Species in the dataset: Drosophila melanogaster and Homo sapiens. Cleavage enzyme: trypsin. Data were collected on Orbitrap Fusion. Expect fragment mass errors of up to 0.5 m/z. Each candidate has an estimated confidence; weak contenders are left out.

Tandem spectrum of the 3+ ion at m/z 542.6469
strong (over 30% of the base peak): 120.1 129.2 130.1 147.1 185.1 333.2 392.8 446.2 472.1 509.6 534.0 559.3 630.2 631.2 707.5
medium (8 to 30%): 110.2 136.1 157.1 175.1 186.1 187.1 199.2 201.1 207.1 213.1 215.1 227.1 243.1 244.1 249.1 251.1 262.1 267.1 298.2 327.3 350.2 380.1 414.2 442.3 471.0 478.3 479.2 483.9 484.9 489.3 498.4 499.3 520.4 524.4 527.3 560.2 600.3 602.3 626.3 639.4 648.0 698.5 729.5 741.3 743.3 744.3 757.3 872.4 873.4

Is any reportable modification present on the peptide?
No reportable modification.

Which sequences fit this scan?
1) VLHEFKELALLADK [99%]

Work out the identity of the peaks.
120.1  imm(F)
129.2  y1-H2O
147.1  y1
185.1  a2
213.1  b2
262.1  y2
333.2  y3
350.2  b3
442.3  b7^2
446.2  y4
472.1  y12^3
479.2  b4
509.6  y13^3
559.3  y5
560.2  y5+i
626.3  b5
707.5  y12^2